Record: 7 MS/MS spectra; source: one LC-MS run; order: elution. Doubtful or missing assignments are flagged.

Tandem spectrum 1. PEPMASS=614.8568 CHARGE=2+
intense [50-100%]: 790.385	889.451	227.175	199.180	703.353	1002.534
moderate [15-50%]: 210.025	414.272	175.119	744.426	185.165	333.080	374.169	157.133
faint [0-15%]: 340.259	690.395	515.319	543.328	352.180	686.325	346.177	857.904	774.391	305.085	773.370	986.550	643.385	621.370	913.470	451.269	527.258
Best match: LLIVSPW[+15.9949]TQR
Match probability: 0.55
Other possibilities: LLIVSP[+15.9949]WTQR (confidence 0.15)
Assigned peaks (first sequence): 175.119 y1, 199.180 a2, 227.175 b2, 340.259 b3, 352.180 y5++, 686.325 y5-NH3, 703.353 y5, 790.385 y6, 889.451 y7, 1002.534 y8

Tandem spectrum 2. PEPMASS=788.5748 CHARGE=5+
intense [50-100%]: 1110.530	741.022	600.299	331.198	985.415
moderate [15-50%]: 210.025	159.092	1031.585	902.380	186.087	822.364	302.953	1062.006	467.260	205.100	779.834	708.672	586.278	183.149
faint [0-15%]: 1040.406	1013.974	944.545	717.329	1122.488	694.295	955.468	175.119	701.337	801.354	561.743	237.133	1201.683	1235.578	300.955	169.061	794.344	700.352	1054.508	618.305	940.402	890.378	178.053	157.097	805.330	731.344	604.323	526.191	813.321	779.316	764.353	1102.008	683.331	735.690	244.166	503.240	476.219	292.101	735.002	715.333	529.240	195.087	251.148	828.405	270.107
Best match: ANSQDMETFKTEVHVPPGSKIEFELHYQEMMQR as its M+2 isotope
Match probability: 0.90
Calculated monoisotopic mass: 3935.8281 Da
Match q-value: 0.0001
Assigned peaks: 169.061 b2-NH3, 175.119 y1, 186.087 b2, 467.260 internal PPGSK, 561.743 y8++, 694.295 y5, 801.354 b14-NH3++, 805.330 y6-NH3, 822.364 y6, 985.415 y7, 1054.508 y26+++, 1062.006 y17++, 1102.008 y18-NH3++, 1110.530 y18++, 1122.488 y8, 1235.578 y9

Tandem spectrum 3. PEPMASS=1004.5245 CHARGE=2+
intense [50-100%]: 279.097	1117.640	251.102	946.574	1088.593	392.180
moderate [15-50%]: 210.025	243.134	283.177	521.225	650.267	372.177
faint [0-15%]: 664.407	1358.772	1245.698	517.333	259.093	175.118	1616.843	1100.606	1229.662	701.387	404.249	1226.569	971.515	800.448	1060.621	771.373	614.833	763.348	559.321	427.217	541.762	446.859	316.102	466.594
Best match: DYIEELQGNPK[+57.0215]FLSAVK
Match probability: 0.75
Assigned peaks: 243.134 internal IE, 251.102 a2, 259.093 internal EE, 279.097 b2, 283.177 internal PK[+57.0215], 372.177 internal IEE, 392.180 b3, 404.249 y4, 517.333 y5, 521.225 b4, 559.321 y10++, 614.833 y11-NH3++, 650.267 b5, 664.407 y6, 763.348 b6, 946.574 y8, 1060.621 y9, 1100.606 y10-NH3, 1117.640 y10, 1245.698 y11, 1358.772 y12, 1616.843 y14

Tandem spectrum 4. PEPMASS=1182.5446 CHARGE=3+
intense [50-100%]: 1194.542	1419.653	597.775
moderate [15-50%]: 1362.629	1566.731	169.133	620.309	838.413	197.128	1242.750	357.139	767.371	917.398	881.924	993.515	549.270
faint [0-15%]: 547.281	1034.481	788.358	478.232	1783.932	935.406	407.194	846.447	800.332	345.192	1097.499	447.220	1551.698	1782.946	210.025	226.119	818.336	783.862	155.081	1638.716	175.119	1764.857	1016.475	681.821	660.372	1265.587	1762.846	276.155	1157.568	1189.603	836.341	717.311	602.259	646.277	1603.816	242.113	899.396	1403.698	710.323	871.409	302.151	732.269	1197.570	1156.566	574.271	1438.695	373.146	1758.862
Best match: TTGC[+57.0215]SLSEVVNM[+15.9949]DAEGNPVFGPAPGSDAFAAAMEK as its M+2 isotope
Match probability: 0.75
Other possibilities: TTGC[+57.0215]SLSEVVNM[+15.9949]DAEGN[+0.9840]PVFGPAPGSDAFAAAMEK as its M+1 isotope (confidence 0.05); TTGC[+57.0215]SLSEVVN[+0.9840]M[+15.9949]DAEGNPVFGPAPGSDAFAAAMEK as its M+1 isotope (confidence 0.05)
Assigned peaks (first sequence): 155.081 internal GP, 169.133 internal PV-CO, 197.128 internal PV, 226.119 internal GPA, 242.113 b3-H2O, 276.155 y2, 302.151 internal FGP, 357.139 internal PGSD, 407.194 y3, 478.232 y4, 549.270 y5, 597.775 y12++, 602.259 b6-H2O, 620.309 y6, 681.821 y14++, 710.323 y15++, 767.371 y7, 783.862 y16++, 818.336 b8-H2O, 836.341 b8, 838.413 y8, 881.924 y18++, 917.398 b9-H2O, 935.406 b9, 1016.475 b10-H2O, 1034.481 b10, 1097.499 y11, 1194.542 y12, 1265.587 y13, 1362.629 y14, 1419.653 y15, 1566.731 y16, 1762.846 y18

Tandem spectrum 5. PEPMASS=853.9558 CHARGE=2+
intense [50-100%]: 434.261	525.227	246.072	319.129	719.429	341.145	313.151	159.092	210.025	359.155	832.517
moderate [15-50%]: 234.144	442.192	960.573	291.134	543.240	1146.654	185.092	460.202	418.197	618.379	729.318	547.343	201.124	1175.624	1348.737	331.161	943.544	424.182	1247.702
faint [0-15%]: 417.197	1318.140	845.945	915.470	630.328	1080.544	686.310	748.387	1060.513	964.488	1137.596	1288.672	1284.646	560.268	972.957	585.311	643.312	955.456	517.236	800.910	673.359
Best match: [+43.0058]-DSITTWQITAISLSK
Match probability: 0.90
Calculated monoisotopic mass: 1705.8887 Da
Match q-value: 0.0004
Assigned peaks: 159.092 W immonium, 201.124 internal SI, 234.144 y2, 246.072 b2, 331.161 a3, 341.145 b3-H2O, 359.155 b3, 434.261 y4, 442.192 b4-H2O, 460.202 b4, 543.240 b5-H2O, 547.343 y5, 618.379 y6, 719.429 y7, 729.318 b6-H2O, 832.517 y8, 943.544 y9-NH3, 960.573 y9, 1146.654 y10, 1247.702 y11, 1348.737 y12

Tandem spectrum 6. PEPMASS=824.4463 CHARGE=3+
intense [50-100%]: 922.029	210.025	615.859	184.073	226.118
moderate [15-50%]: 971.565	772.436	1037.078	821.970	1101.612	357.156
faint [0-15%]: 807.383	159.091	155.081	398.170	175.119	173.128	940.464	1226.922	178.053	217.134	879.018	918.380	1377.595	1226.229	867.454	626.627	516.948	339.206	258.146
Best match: GDPGAMVSLVVVDNAVFLLNRQR as its M+1 isotope
Match probability: 0.90
Calculated monoisotopic mass: 2469.3162 Da
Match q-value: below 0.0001
Species: Salmo salar
Assigned peaks: 155.081 internal PG, 175.119 y1, 226.118 internal PGA, 357.156 internal PGAM, 398.170 b5, 615.859 y10++, 772.436 y13++, 821.970 y14++, 922.029 y16++, 971.565 y17++, 1037.078 y18++

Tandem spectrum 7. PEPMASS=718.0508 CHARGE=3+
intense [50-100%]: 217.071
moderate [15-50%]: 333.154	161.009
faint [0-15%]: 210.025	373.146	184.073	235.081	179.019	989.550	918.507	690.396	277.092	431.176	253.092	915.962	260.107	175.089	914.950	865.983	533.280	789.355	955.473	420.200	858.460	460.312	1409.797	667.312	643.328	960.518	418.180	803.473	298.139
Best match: GYTNWAIGLSVADLTESIIK as its M+1 isotope
Match probability: 0.90
Calculated monoisotopic mass: 2150.1259 Da
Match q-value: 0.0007
Species: Salmo salar
Assigned peaks: 418.180 b4-H2O, 460.312 y4, 690.396 y6, 789.355 b7-NH3, 803.473 y7, 858.460 y16++, 918.507 y8, 989.550 y9

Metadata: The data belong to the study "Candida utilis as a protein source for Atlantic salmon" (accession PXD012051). The sample was sourced from Salmo salar. Sample conditions: material: blood plasma. Peptides were produced with trypsin as the protease. Source instrument: Q Exactive.